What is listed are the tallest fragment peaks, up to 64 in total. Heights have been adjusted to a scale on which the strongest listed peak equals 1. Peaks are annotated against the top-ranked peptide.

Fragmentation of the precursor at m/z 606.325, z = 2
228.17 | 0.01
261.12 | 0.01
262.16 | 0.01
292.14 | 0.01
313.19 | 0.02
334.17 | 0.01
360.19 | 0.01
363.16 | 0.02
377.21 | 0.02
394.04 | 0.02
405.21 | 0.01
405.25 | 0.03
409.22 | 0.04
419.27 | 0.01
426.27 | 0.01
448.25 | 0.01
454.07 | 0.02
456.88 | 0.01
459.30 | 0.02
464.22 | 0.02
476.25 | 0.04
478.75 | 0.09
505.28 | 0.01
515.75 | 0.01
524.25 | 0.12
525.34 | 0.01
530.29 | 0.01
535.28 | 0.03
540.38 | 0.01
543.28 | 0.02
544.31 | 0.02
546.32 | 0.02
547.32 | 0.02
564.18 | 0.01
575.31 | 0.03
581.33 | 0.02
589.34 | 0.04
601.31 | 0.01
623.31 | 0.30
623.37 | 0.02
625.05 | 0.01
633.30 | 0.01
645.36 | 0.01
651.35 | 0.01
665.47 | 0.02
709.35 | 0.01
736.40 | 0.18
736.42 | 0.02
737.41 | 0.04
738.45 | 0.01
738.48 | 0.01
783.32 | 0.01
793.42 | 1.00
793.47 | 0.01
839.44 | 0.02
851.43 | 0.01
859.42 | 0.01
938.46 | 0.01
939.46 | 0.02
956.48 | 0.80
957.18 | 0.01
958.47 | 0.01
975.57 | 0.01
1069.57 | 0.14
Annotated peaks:
228.17,a3
334.17,IYG internal
360.19,y6-NH3++
405.21,AIYG internal
409.22,y3
476.25,b5
478.75,y8++
524.25,y4
535.28,y9++
589.34,b6
623.31,y5
736.40,y6
793.42,y7
939.46,y8-NH3
956.48,y8
1069.57,y9
Match: AAIYGLVDFSR
ID confidence: confident
Mods: none | Formula: C56H86N14O16 | Calculated mass: 1210.6346 Da | Bond coverage: 7 of 10 | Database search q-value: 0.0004 | Protein: Purine nucleoside permease (DAPK24_012540, A0AAV5QZN4) | Residues: 315-325 | Taxon: Pichia kluyveri | Observed mass: 1210.635 Da | Order taken from the database: F9-R11

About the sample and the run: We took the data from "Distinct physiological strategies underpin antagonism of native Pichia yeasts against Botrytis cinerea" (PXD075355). The study's record names Pichia kudriavzevii and Pichia kluyveri. The sample: material: cells from culture; treatment: mono-culture. Proteolytic enzyme: trypsin. Spectra were acquired on timsTOF Pro.